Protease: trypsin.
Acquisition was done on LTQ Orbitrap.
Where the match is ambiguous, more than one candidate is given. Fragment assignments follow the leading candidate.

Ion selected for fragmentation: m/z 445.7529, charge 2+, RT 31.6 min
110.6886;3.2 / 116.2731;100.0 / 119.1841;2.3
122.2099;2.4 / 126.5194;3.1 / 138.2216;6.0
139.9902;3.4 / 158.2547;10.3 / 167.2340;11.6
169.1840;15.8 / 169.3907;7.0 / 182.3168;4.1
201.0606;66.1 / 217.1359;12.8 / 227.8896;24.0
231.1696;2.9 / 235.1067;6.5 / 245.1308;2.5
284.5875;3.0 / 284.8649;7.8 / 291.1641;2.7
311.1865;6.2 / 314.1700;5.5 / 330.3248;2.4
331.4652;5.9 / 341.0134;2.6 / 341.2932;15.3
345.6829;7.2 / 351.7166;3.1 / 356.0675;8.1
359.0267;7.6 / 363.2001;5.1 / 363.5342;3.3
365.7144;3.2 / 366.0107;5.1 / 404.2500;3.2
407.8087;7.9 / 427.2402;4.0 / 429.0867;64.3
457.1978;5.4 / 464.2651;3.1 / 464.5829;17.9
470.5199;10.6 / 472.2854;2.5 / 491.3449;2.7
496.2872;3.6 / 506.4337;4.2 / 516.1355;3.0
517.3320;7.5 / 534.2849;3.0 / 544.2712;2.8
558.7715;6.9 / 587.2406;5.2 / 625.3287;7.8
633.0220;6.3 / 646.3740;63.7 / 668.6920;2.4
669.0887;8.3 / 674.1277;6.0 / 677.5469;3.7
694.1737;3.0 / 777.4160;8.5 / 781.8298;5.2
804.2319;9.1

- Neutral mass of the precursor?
  889.491 Da. Working: subtract the proton mass 1.00728 from the m/z, then multiply by 2.

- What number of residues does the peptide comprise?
  Number of residues: 8.

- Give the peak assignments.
  217.1359,a2
245.1308,b2
291.1641,y3
404.2500,y4
517.3320,y5
646.3740,y6
777.4160,y7

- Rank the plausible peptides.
  1. IMEILSGK	98%

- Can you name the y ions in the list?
  y3, y4, y5, y6 and y7.